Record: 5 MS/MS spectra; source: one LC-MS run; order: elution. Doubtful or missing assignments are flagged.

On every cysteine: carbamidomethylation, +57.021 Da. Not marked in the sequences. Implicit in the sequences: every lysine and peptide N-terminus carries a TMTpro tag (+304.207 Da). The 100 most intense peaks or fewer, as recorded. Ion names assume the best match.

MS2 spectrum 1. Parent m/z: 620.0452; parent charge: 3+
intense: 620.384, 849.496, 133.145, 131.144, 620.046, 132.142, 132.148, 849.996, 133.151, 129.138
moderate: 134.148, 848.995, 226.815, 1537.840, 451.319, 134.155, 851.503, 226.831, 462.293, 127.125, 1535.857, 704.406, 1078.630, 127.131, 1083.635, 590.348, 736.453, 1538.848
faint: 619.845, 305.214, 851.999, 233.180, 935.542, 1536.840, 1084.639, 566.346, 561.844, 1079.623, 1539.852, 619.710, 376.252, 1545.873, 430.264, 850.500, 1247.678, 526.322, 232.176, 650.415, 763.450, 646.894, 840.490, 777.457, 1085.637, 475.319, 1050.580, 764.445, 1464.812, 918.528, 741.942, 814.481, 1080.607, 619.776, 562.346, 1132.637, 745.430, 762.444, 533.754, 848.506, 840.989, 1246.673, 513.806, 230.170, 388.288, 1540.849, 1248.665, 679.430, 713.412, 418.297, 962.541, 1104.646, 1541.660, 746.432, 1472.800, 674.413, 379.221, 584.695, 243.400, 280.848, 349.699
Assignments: 451.319 [y1]; 566.346 [y2]; 679.430 [y3]; 736.453 [y4]; 935.542 [y6]; 1050.580 [y7]; 741.942 [y8++]; 376.252 [b1]; 462.293 [b3++]; 526.322 [b4++]; 561.844 [b5++]; 590.348 [b6++]; 646.894 [b7++]; 704.406 [b8++]; 918.528 [y6-NH3]; 620.046 [precursor+++]; 305.214 [intact tag]; 127.125 [reporter]; 127.131 [reporter]; 129.138 [reporter]; 131.144 [reporter]; 132.142 [reporter]; 132.148 [reporter]; 133.145 [reporter]; 133.151 [reporter]; 134.148 [reporter]; 134.155 [reporter]; 562.346 [b5++ iso1]; 620.384 [precursor+++ iso1]
Top hit: AKDQAGIDK
How sure: 0.99
Mass error: -0.2 ppm; Share of listed intensity explained: 58%; Bonds covered: 8 of 8

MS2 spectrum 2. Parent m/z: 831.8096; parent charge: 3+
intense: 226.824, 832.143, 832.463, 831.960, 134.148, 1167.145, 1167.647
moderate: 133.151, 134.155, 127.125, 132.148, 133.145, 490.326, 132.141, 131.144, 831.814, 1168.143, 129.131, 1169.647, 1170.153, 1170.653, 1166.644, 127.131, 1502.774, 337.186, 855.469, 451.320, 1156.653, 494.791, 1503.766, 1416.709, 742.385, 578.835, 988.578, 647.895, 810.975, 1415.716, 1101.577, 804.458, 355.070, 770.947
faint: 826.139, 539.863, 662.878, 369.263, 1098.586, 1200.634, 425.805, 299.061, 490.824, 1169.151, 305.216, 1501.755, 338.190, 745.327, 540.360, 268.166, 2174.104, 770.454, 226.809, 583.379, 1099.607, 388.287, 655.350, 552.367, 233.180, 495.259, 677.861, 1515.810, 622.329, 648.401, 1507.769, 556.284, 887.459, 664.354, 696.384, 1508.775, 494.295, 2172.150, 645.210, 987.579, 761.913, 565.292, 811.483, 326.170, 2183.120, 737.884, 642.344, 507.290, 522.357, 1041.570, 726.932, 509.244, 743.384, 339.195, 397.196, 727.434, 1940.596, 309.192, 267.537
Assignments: 556.284 [y6]; 655.350 [y7]; 742.385 [y8]; 855.469 [y9]; 1041.570 [y11]; 1098.586 [y12]; 1415.716 [y15]; 369.263 [b1++]; 425.805 [b2++]; 490.326 [b3++]; 539.863 [b4++]; 583.379 [b5++]; 647.895 [b6++]; 726.932 [b8++]; 770.454 [b9++]; 810.975 [b10-H2O++]; 826.139 [precursor-NH3+++]; 831.814 [precursor+++]; 305.216 [intact tag]; 127.125 [reporter]; 127.131 [reporter]; 129.131 [reporter]; 131.144 [reporter]; 132.141 [reporter]; 132.148 [reporter]; 133.145 [reporter]; 133.151 [reporter]; 134.148 [reporter]; 134.155 [reporter]; 490.824 [b3++ iso1]; 540.360 [b4++ iso1]; 648.401 [b6++ iso1]; 727.434 [b8++ iso1]; 743.384 [y8 iso1]; 811.483 [b10-H2O++ iso1]; 1416.709 [y15 iso1]
Top hit: KIEVSETGSVLSVGD[-18.0106]GVAR
How sure: 0.80

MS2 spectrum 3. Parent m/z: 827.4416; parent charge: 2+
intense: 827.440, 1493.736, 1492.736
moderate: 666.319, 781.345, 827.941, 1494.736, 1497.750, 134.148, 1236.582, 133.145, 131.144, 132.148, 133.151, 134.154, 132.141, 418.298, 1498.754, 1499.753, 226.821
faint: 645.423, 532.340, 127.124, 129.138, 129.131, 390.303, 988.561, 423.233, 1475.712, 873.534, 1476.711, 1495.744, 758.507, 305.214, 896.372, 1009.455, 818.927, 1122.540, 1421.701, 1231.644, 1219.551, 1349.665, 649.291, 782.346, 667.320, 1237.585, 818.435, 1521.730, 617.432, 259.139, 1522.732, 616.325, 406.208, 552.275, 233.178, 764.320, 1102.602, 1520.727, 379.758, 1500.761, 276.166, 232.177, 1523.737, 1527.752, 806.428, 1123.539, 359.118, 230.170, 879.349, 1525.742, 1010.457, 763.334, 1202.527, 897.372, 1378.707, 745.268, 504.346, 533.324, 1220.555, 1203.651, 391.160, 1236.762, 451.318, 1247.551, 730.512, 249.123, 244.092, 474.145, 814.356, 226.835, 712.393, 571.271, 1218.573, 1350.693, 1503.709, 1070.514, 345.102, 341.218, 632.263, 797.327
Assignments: 276.166 [y2]; 423.233 [y3]; 552.275 [y4]; 666.319 [y5]; 781.345 [y6]; 896.372 [y7]; 1009.455 [y8]; 1122.540 [y9]; 1236.582 [y10]; 418.298 [b1]; 532.340 [b2]; 645.423 [b3]; 758.507 [b4]; 873.534 [b5]; 988.561 [b6]; 1102.602 [b7]; 1231.644 [b8]; 1378.707 [b9]; 259.139 [y2-NH3]; 406.208 [y3-NH3]; 649.291 [y5-NH3]; 763.334 [y6-H2O]; 764.320 [y6-NH3]; 879.349 [y7-NH3]; 1218.573 [y10-H2O]; 1219.551 [y10-NH3]; 390.303 [a1]; 504.346 [a2]; 617.432 [a3]; 730.512 [a4]; 1203.651 [a8]; 818.435 [precursor-H2O++]; 818.927 [precursor-NH3++]; 827.440 [precursor++]; 244.092 [internal NQ[+0.9840]]; 249.123 [internal FT]; 341.218 [internal NLL]; 345.102 [internal DDN]; 359.118 [internal DNQ[+0.9840]]; 391.160 [internal NQ[+0.9840]F]; 474.145 [internal DDNQ[+0.9840]]; 305.214 [intact tag]; 127.124 [reporter]; 129.131 [reporter]; 129.138 [reporter]; 131.144 [reporter]; 132.141 [reporter]; 132.148 [reporter]; 133.145 [reporter]; 133.151 [reporter]; 134.148 [reporter]; 134.154 [reporter]; 667.320 [y5 iso1]; 782.346 [y6 iso1]; 827.941 [precursor++ iso1]; 897.372 [y7 iso1]; 1010.457 [y8 iso1]; 1123.539 [y9 iso1]; 1220.555 [y10-NH3 iso1]; 1237.585 [y10 iso1]
Top hit: INLLDDNQ[+0.9840]FTR
How sure: 0.99
Mass error: -0.5 ppm; Share of listed intensity explained: 68%; Bonds covered: 9 of 10

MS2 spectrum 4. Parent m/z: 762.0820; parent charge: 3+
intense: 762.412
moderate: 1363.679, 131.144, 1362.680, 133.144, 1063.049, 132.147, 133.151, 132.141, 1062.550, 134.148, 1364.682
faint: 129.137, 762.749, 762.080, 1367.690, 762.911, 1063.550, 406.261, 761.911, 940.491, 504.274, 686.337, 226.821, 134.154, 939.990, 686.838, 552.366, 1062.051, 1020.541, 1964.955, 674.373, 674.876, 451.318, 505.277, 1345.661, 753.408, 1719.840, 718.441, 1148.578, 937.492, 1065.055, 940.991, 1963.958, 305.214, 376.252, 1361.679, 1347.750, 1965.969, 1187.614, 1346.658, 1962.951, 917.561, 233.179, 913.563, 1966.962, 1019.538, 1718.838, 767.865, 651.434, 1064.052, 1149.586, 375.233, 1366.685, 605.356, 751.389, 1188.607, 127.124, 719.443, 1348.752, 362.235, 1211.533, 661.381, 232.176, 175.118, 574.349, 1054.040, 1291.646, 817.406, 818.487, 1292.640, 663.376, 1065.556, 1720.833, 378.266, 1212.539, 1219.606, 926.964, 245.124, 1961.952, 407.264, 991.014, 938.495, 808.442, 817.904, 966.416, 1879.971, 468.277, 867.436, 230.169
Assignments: 451.318 [y1]; 552.366 [y2]; 651.434 [y3]; 913.563 [y5]; 1347.750 [y9]; 674.373 [y9++]; 939.990 [y14++]; 406.261 [b1]; 574.349 [b3]; 661.381 [b4]; 808.442 [b5]; 937.492 [b6]; 378.266 [a1]; 762.080 [precursor+++]; 305.214 [intact tag]; 127.124 [reporter]; 129.137 [reporter]; 131.144 [reporter]; 132.141 [reporter]; 132.147 [reporter]; 133.144 [reporter]; 133.151 [reporter]; 134.148 [reporter]; 134.154 [reporter]; 407.264 [b1 iso1]; 674.876 [y9++ iso1]; 938.495 [b6 iso1]; 940.491 [y14++ iso1]; 940.991 [y14++ iso2]; 1348.752 [y9 iso1]
Top hit: TPASFEPSIDYVVTK, carrying a sodium ion in place of a proton (+21.982 Da) at an undetermined site
How sure: 0.90

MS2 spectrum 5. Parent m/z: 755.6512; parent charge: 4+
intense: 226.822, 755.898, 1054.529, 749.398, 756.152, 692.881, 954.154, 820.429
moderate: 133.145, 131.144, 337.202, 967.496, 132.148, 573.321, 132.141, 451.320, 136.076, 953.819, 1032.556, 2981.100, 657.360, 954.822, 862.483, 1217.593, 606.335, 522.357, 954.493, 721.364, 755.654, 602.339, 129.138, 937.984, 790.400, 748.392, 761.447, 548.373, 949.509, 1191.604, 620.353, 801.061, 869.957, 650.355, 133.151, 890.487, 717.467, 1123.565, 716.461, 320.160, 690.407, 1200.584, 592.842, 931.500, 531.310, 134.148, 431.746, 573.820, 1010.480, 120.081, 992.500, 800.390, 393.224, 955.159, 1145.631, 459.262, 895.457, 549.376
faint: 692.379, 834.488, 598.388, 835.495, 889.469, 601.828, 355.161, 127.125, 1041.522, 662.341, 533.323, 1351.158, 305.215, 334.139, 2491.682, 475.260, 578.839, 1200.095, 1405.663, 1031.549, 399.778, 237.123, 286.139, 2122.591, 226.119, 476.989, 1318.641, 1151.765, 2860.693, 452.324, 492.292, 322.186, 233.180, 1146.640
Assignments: 451.320 [y1]; 522.357 [y2]; 937.984 [y15++]; 337.202 [b3++]; 459.262 [b5++]; 1145.631 [b7]; 573.321 [b7++]; 601.828 [b8++]; 650.355 [b9++]; 1041.522 [b16++]; 1200.095 [b19++]; 755.654 [precursor++++]; 136.076 [Y immonium]; 305.215 [intact tag]; 127.125 [reporter]; 129.138 [reporter]; 131.144 [reporter]; 132.141 [reporter]; 132.148 [reporter]; 133.145 [reporter]; 133.151 [reporter]; 134.148 [reporter]; 452.324 [y1 iso1]; 573.820 [b7++ iso1]; 1146.640 [b7 iso1]
Top hit: RPDLMIDGPLQYDAAVMADVAK with a sodium ion in place of a proton (+21.982 Da) (unlocalised)
How sure: 0.40

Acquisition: Digestion: trypsin. Measured on Orbitrap Fusion Lumos.